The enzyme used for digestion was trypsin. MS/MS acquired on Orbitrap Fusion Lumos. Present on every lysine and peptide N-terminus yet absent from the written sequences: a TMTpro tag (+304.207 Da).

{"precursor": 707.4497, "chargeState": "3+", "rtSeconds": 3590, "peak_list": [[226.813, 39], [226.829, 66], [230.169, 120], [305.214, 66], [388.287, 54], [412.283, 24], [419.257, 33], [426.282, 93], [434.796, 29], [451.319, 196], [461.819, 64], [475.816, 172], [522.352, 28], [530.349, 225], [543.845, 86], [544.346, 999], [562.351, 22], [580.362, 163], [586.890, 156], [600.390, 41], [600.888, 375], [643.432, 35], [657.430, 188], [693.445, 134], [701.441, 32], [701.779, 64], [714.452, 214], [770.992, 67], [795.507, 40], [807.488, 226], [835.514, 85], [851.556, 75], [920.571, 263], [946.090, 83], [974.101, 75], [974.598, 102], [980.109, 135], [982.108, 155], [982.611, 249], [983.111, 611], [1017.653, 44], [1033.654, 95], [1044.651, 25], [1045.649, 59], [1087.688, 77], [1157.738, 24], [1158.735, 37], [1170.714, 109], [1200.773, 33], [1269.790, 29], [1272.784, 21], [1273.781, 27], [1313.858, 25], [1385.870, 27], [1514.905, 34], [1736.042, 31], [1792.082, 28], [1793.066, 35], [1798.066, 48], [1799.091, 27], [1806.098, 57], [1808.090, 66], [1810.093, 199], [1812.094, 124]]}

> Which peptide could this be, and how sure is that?
- NKVHIINLEK (99%)

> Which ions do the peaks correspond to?
451.319,y1 +K
580.362,y2 +E
693.445,y3 +L
807.488,y4 +N
920.571,y5 +I
1033.654,y6 +I
1170.714,y7 +H
1269.790,y8 +V
419.257,b1 +N
851.556,b2 +K
426.282,b2 2+
475.816,b3 2+ +V
1087.688,b4 +H
544.346,b4 2+
1200.773,b5 +I
600.888,b5 2+
1313.858,b6 +I
657.430,b6 2+
714.452,b7 2+ +N
770.992,b8 2+ +L
835.514,b9 2+ +E
562.351,y2-H2O
701.441,precursor-H2O 3+
701.779,precursor-NH3 3+
305.214,cleaved tag

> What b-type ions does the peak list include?
b1, b2, b3, b4, b5, b6, b7, b8 and b9.

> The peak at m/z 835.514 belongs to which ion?
Ion b9 2+ is the peak at m/z 835.514: the first 9 residues (NKVHIINLE), charge 2+.

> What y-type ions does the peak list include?
y1, y2, y3, y4, y5, y6, y7 and y8.